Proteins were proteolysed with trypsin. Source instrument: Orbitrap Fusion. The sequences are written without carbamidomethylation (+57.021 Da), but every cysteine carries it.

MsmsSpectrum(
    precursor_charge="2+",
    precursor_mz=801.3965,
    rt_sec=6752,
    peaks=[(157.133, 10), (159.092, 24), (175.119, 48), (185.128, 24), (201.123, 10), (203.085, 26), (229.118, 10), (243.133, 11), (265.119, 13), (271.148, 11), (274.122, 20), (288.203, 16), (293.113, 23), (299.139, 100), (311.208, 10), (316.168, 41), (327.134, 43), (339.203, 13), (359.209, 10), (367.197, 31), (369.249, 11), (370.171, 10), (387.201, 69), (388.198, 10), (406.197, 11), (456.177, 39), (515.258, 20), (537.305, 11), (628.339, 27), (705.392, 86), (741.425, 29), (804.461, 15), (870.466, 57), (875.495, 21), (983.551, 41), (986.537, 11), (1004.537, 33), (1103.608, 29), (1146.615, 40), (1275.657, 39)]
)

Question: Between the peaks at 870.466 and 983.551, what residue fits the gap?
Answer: They sit 113.085 apart, and that matches leucine or isoleucine (L/I) (residue mass 113.084).

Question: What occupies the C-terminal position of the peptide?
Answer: R, that is, arginine.

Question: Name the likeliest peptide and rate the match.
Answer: YYEYIELLQPDR (confidence 0.99)

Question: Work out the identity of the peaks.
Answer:
- y1, 175.12
- int(IE), 243.13
- int(YE-CO), 265.12
- int(YE), 293.11
- a2, 299.14
- b2, 327.13
- int(LQP), 339.20
- y3-NH3, 370.17
- y3, 387.20
- int(EYI), 406.20
- b3, 456.18
- y4, 515.26
- y5, 628.34
- y6, 741.43
- y7, 870.47
- y8, 983.55
- y9, 1146.62
- y10, 1275.66
Looks chimeric with: IAMALVEAVPAGIYGK, 2+, precursor 801.95. Ions: b2 185.13, b3 316.17, y3 367.20, y5 537.31, y7 705.39, y8 804.46, y9 875.50, y10 1004.54, y11 1103.61